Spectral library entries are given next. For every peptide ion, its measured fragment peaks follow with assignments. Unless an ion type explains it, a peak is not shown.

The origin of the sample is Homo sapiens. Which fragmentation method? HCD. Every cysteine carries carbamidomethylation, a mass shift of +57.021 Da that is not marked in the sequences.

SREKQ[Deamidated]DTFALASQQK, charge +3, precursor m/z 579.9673
{120.08, 657} = imm F;
{129.10, 159} = y1-H2O;
{157.13, 146} = internal AL-CO;
{185.13, 104} = internal AL;
{216.10, 63} = internal SQ;
{257.16, 86} = y2-H2O;
{258.15, 158} = y2-NH3;
{275.17, 109} = y2;
{337.69, 50} = y6 2+;
{385.22, 73} = y3-H2O;
{386.20, 91} = y3-NH3;
{414.70, 53} = b7-H2O 2+;
{415.20, 87} = b7-NH3 2+;
{473.23, 103} = y4-NH3;
{488.24, 51} = b8-H2O 2+;
{490.26, 530} = y4;
{532.76, 54} = b9 2+;
{543.29, 65} = y5-H2O;
{544.28, 64} = y5-NH3;
{561.30, 999} = y5;
{630.33, 51} = b5;
{674.39, 613} = y6;
{745.42, 495} = y7;
{828.40, 157} = b7-H2O;
{846.40, 299} = b7;
{892.50, 98} = y8;
{993.47, 117} = b8;
{1046.51, 49} = b9-H2O;
{1064.51, 187} = b9
Match confidence: good, 90%

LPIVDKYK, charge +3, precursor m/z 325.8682
{70.07, 450} = imm P;
{72.08, 106} = imm V;
{84.08, 83} = imm K-NH3;
{86.10, 999} = imm L/I;
{88.04, 18} = imm D;
{129.10, 126} = y1-H2O;
{130.09, 36} = y1-NH3;
{136.08, 31} = imm Y;
{147.11, 72} = y1;
{183.15, 341} = a2;
{185.16, 39} = internal IV-CO;
{187.11, 384} = internal VD-CO;
{211.14, 130} = b2;
{213.16, 22} = internal IV;
{215.10, 58} = internal VD;
{244.13, 24} = internal DK;
{288.17, 144} = y7 3+;
{310.18, 49} = y2;
{343.20, 19} = internal VDK;
{383.23, 34} = y6 2+;
{422.75, 21} = y7-H2O 2+;
{423.25, 28} = y7-NH3 2+;
{425.24, 25} = internal PIVD;
{431.76, 265} = y7 2+;
{438.27, 42} = y3;
{506.26, 29} = internal VDKY;
{553.30, 67} = y4;
{634.36, 21} = y5-H2O;
{652.37, 249} = y5;
{765.45, 100} = y6
Match confidence: firm, 99%

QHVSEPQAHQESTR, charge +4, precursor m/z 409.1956
{110.07, 168} = imm H;
{175.12, 76} = y1;
{209.10, 105} = internal AH;
{226.12, 389} = internal PQ;
{248.11, 125} = b2-H2O;
{249.10, 999} = b2-NH3;
{266.12, 113} = b2;
{301.65, 84} = y5-H2O 2+;
{348.17, 374} = b3-NH3;
{351.84, 571} = y9 3+;
{363.20, 127} = y3;
{365.19, 299} = b3;
{379.18, 290} = y6 2+;
{414.70, 337} = y7 2+;
{434.21, 135} = b4-H2O;
{435.20, 107} = b4-NH3;
{469.73, 240} = y8-H2O 2+;
{470.22, 671} = y8-NH3 2+;
{478.73, 220} = y8 2+;
{492.24, 309} = y4;
{527.25, 653} = y9 2+;
{603.28, 87} = y5-NH3;
{620.30, 546} = y5;
{757.36, 360} = y6;
{828.39, 374} = y7
Match confidence: firm, 99%

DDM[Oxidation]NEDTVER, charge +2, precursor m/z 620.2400
{175.12, 377} = y1;
{203.07, 82} = a2;
{231.06, 88} = b2;
{263.07, 89} = internal DM[Oxidation];
{304.16, 382} = y2;
{378.10, 372} = b3;
{403.23, 298} = y3;
{496.71, 121} = y8-NH3 2+;
{504.28, 637} = y4;
{505.22, 321} = y8 2+;
{588.25, 341} = precursor-CH4SO 2+;
{730.33, 102} = y6-H2O;
{748.35, 812} = y6;
{845.36, 232} = y7-NH3;
{862.39, 999} = y7;
{1009.43, 90} = y8
Match confidence: good, 90%